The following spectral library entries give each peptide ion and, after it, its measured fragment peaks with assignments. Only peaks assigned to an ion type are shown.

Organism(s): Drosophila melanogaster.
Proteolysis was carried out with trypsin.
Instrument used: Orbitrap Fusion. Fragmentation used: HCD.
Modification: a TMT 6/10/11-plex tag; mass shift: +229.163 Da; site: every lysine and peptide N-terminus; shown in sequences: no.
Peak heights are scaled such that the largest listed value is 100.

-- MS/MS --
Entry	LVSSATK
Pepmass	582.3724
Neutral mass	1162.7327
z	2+
230.170 100 <whole tag>
315.259 34 <a1+>
343.254 68 <b1+>
376.275 26 <y1+>
414.327 10 <a2+>
442.322 40 <b2+>
477.323 21 <y2+>
501.359 3 <a3+>
511.343 1 <b3-H2O+>
529.354 17 <b3+>
548.360 17 <y3+>
573.368 9 <parent-H2O++>
588.391 3 <a4+>
598.375 4 <b4-H2O+>
616.386 16 <b4+>
635.392 22 <y4+>
659.428 4 <a5+>
669.413 3 <b5-H2O+>
687.423 18 <b5+>
704.414 3 <y5-H2O+>
722.424 61 <y5+>
760.477 2 <a6+>
788.471 11 <b6+>
803.483 3 <y6-H2O+>
821.492 56 <y6+>
How sure: very strong, 99%

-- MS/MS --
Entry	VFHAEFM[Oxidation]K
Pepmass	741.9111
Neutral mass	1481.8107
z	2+
230.170 91 <whole tag>
301.243 38 <a1+>
329.238 47 <b1+>
356.171 4 <internal FHA>
376.275 47 <y1+>
459.312 16 <y2-CH4SO+>
476.306 31 <b2+>
485.214 5 <internal FHAE>
585.370 16 <a3+>
606.380 21 <y3-CH4SO+>
613.365 26 <b3+>
670.380 3 <y3+>
684.402 18 <b4+>
709.913 100 <parent-CH4SO++>
735.423 19 <y4-CH4SO+>
785.450 6 <a5+>
806.460 36 <y5-CH4SO+>
813.445 23 <b5+>
870.458 5 <y5+>
932.518 23 <a6+>
943.519 19 <y6-CH4SO+>
960.513 8 <b6+>
1043.549 4 <b7-CH4SO+>
1090.587 21 <y7-CH4SO+>
How sure: very strong, 99%

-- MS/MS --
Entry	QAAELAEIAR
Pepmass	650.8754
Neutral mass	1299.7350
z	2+
158.092 14 <y1-NH3+>
175.119 60 <y1+>
229.129 12 <y2-NH3+>
230.170 100 <whole tag>
314.171 7 <internal AEL>
330.234 17 <a1+>
358.228 29 <b1+>
359.240 20 <y3+>
429.266 15 <b2+>
500.303 11 <b3+>
629.346 43 <b4+>
642.362 7 <parent-NH3++>
672.404 19 <y6+>
742.430 28 <b5+>
801.447 7 <y7+>
813.467 27 <b6+>
872.484 16 <y8+>
942.510 46 <b7+>
943.518 47 <y9+>
How sure: very strong, 99%

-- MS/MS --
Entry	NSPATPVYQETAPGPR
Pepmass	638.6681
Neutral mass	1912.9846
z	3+
136.075 52 <imm Y>
169.133 34 <internal PV-CO>
175.119 7 <y1+>
197.128 19 <internal PV>
230.170 22 <whole tag>
255.144 13 <y2-NH3+>
258.108 5 <internal QE>
272.171 5 <y2+>
292.128 14 <internal YQ>
312.166 8 <y3-NH3+>
329.192 5 <y3+>
344.212 18 <b1+>
360.191 5 <internal PVY>
403.249 13 <a2+>
409.218 49 <y4-NH3+>
413.233 7 <b2-H2O+>
419.214 5 <y8-H2O++>
426.245 56 <y4+>
431.244 60 <b2+>
480.255 6 <y5-NH3+>
497.282 23 <y5+>
571.339 23 <a4+>
598.329 56 <y6+>
599.333 81 <b4+>
672.386 33 <a5+>
682.370 62 <b5-H2O+>
700.381 100 <b5+>
709.361 8 <y7-H2O+>
727.372 57 <y7+>
779.423 4 <b6-H2O+>
837.420 6 <y8-H2O+>
838.403 18 <y8-NH3+>
855.430 48 <y8+>
868.507 19 <a7+>
896.502 38 <b7+>
1018.493 64 <y9+>
1059.565 7 <b8+>
1117.560 13 <y10+>
1214.613 13 <y11+>
How sure: very strong, 99%